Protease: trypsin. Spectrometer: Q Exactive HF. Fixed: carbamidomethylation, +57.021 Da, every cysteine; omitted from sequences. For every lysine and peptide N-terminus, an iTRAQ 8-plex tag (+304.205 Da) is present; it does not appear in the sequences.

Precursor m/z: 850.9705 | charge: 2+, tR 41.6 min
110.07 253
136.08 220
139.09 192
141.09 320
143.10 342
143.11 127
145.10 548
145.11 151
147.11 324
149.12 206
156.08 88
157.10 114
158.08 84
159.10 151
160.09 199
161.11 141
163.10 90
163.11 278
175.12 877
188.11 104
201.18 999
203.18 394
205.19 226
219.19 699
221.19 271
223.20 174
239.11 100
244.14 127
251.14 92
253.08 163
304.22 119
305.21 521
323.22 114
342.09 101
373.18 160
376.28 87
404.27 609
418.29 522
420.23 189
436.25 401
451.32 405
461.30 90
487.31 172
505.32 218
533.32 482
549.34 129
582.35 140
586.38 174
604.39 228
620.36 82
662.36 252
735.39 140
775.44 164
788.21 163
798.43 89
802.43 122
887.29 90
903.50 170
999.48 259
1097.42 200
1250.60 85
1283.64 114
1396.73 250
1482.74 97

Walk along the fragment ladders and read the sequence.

A precursor at m/z 850.9705 with charge 2+ means a neutral mass of 1699.926 Da.

The y ladder begins at 19.018 (water plus a proton) and is read from the C-terminus:
y1 451.32: +432.30 = K(+304.21)
y2 582.35: +131.03 = M
y4 798.43: +216.08 = a mass that would fit D + T, or E + S
y 1283.64: +485.21 = residues left unassigned
From: last y ion; to: whole peptide (MH+); difference: 417.29 = L/I with the terminal +304.21

b ladder from the N-terminus, baseline proton = 1.007:
b1 418.29: +417.28 = L/I with the terminal +304.21
b2 533.32: +115.03 = D
b3 662.36: +129.04 = E
b4 775.44: +113.08 = L/I
b5 903.50: +128.06 = Q

These steps get as far as LDELQ[216.08 Da]MK, leaving the gaps open. Read L as L or I.

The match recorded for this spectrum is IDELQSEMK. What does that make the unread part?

The gap of 216.08 is SE, calculated 216.075.
Peptide mass: 1699.928 Da (calculated).

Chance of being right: 99%
Identified fragments:
418.29 b1
451.32 y1
533.32 b2
582.35 y2
662.36 b3
775.44 b4
798.43 y4
903.50 b5
1283.64 y8